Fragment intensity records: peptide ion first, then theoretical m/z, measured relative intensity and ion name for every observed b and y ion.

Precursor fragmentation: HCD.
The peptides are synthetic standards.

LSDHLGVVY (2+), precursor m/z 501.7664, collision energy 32
(182.081,79) [y1]
(201.123,1) [b2]
(281.150,21) [y2]
(361.695,1) [b7^2]
(453.209,14) [b4]
(566.293,16) [b5]
(623.315,36) [b6]
(722.383,100) [b7]
(802.409,2) [y7]
(821.452,32) [b8]
(889.441,4) [y8]

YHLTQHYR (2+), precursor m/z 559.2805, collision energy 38
(175.119,14) [y1]
(301.130,91) [b2]
(338.182,5) [y2]
(414.214,16) [b3]
(475.241,4) [y3]
(477.749,27) [y7^2]
(603.300,11) [y4]
(643.320,4) [b5]
(704.347,60) [y5]
(817.432,100) [y6]
(954.490,3) [y7]

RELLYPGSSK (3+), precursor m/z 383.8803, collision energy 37
(147.113,35) [y1]
(234.145,35) [y2]
(238.129,26) [y5^2]
(286.151,42) [b2]
(321.177,26) [y3]
(378.198,51) [y4]
(399.235,86) [b3]
(475.251,61) [y5]
(512.319,100) [b4]
(638.314,2) [y6]
(675.382,4) [b5]

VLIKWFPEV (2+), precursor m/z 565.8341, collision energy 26
(118.086,28) [y1]
(213.160,66) [b2]
(247.129,4) [y2]
(326.244,7) [b3]
(344.182,71) [y3]
(394.247,3) [b6^2]
(442.773,12) [b7^2]
(454.339,6) [b4]
(459.758,1) [y7^2]
(491.250,12) [y4]
(507.295,10) [b8^2]
(516.300,3) [y8^2]
(640.418,12) [b5]
(677.329,6) [y5]
(787.487,100) [b6]
(805.424,29) [y6]
(884.539,5) [b7]
(918.508,100) [y7]
(1013.582,46) [b8]
(1031.592,15) [y8]

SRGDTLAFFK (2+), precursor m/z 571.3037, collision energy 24
(147.113,35) [y1]
(244.140,4) [b2]
(294.181,55) [y2]
(351.182,7) [b7^2]
(416.189,14) [b4]
(424.717,9) [b8^2]
(441.250,17) [y3]
(512.287,7) [y4]
(517.237,2) [b5]
(625.371,2) [y5]
(630.321,7) [b6]
(701.358,50) [b7]
(726.419,11) [y6]
(848.426,100) [b8]
(898.467,7) [y8]
(995.495,60) [b9]

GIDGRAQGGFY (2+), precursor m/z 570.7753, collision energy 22
(171.113,17) [b2]
(182.081,47) [y1]
(286.140,7) [b3]
(329.150,20) [y2]
(386.171,4) [y3]
(406.704,6) [b9^2]
(443.193,13) [y4]
(480.238,31) [b10^2]
(485.723,10) [y9^2]
(499.262,4) [b5]
(542.265,3) [y10^2]
(570.299,100) [b6]
(642.288,4) [y6]
(698.358,27) [b7]
(755.379,10) [b8]
(812.401,29) [b9]
(855.411,10) [y8]
(959.469,56) [b10]
(970.438,52) [y9]

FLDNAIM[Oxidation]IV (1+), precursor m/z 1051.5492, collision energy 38
(261.160,54) [b2]
(376.187,47) [b3]
(378.206,10) [y3]
(490.230,17) [b4]
(561.267,100) [b5]
(674.351,9) [b6]

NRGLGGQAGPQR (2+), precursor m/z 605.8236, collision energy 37
(175.119,100) [y1]
(271.151,23) [b2]
(400.230,8) [y3]
(457.252,19) [y4]
(498.278,7) [b5]
(528.289,20) [y5]
(548.802,11) [y11^2]
(555.300,10) [b6]
(656.347,8) [y6]
(683.358,19) [b7]
(713.369,14) [y7]
(754.395,20) [b8]
(770.390,62) [y8]
(811.417,44) [b9]
(883.474,15) [y9]
(940.496,81) [y10]

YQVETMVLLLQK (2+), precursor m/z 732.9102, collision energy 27
(147.113,5) [y1]
(275.171,7) [y2]
(292.129,93) [b2]
(388.255,10) [y3]
(391.198,18) [b3]
(501.340,14) [y4]
(520.240,6) [b4]
(614.424,14) [y5]
(621.288,1) [b5]
(651.378,3) [y11^2]
(713.492,13) [y6]
(844.532,14) [y7]
(851.397,3) [b7]
(945.580,28) [y8]
(964.481,3) [b8]
(1074.623,53) [y9]
(1077.565,1) [b9]
(1173.691,100) [y10]
(1301.750,1) [y11]

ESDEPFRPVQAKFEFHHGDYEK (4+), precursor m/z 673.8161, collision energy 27
(147.113,10) [y1]
(217.082,6) [b2]
(276.155,1) [y2]
(332.109,4) [b3]
(374.667,16) [y6^2]
(439.219,9) [y3]
(443.196,2) [y7^2]
(461.151,2) [b4]
(516.730,6) [y8^2]
(545.923,2) [y13^3]
(554.246,1) [y4]
(581.252,2) [y9^2]
(611.267,14) [y5]
(654.786,13) [y10^2]
(663.331,6) [y16^3]
(712.353,9) [y17^3]
(718.833,5) [y11^2]
(744.704,100) [y18^3]
(748.326,14) [y6]
(752.015,2) [b19^3]
(754.352,12) [y12^2]
(787.719,13) [y19^3]
(818.381,4) [y13^2]
(826.061,25) [y20^3]
(849.384,6) [b21^3]
(855.072,15) [y21^3]
(867.915,2) [y14^2]
(885.385,3) [y7]
(916.442,5) [y15^2]
(972.966,3) [b16^2]
(1032.453,2) [y8]
(1238.588,3) [y20^2]
(1256.591,1) [b11]
(1308.564,2) [y10]

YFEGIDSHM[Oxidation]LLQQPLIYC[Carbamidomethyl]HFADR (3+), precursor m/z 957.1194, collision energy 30
(175.119,33) [y1]
(290.146,7) [y2]
(311.139,51) [b2]
(361.183,11) [y3]
(403.174,11) [y6^2]
(440.182,10) [b3]
(484.706,12) [y7^2]
(497.203,13) [b4]
(508.251,21) [y4]
(541.248,10) [y8^2]
(548.724,5) [b9^2]
(597.790,4) [y9^2]
(605.266,5) [b10^2]
(610.287,6) [b5]
(645.310,32) [y5]
(646.316,55) [y10^2]
(661.808,4) [b11^2]
(710.346,1) [y11^2]
(725.314,2) [b6]
(725.837,8) [b12^2]
(789.867,9) [b13^2]
(805.341,35) [y6]
(838.393,5) [b14^2]
(949.405,6) [b8]
(968.404,92) [y7]
(1029.506,4) [y16^2]
(1081.488,48) [y8]
(1096.440,8) [b9]
(1130.536,2) [y18^2]
(1181.553,2) [b19^2]
(1194.572,18) [y9]
(1209.525,12) [b10]
(1215.588,4) [y20^2]
(1291.625,100) [y10]
(1322.609,16) [b11]
(1419.684,10) [y11]
(1450.667,9) [b12]
(1547.742,6) [y12]
(1578.726,6) [b13]
(1660.826,2) [y13]

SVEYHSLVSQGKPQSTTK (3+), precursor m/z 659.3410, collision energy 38
(147.113,13) [y1]
(187.108,39) [b2]
(248.160,11) [y2]
(316.150,17) [b3]
(331.179,5) [y6^2]
(349.208,7) [y3]
(436.240,20) [y4]
(487.767,1) [y9^2]
(531.283,6) [y10^2]
(564.299,6) [y5]
(580.817,2) [y11^2]
(616.273,11) [b5]
(637.359,1) [y12^2]
(661.352,100) [y6]
(680.875,6) [y13^2]
(703.305,18) [b6]
(749.405,6) [y14^2]
(789.446,5) [y7]
(814.407,1) [b15^2]
(816.389,12) [b7]
(830.936,1) [y15^2]
(846.468,18) [y8]
(895.458,3) [y16^2]
(915.455,10) [b17^2]
(915.457,10) [b8]
(974.527,3) [y9]
(1002.489,3) [b9]
(1061.559,15) [y10]
(1130.548,1) [b10]
(1160.627,5) [y11]
(1187.569,1) [b11]
(1273.711,3) [y12]
(1360.743,5) [y13]

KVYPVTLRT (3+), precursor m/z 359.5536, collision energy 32
(120.066,4) [y1]
(228.171,3) [b2]
(245.653,1) [y4^2]
(276.167,10) [y2]
(389.251,57) [y3]
(391.234,45) [b3]
(488.287,17) [b4]
(490.298,100) [y4]
(587.355,4) [b5]
(589.367,7) [y5]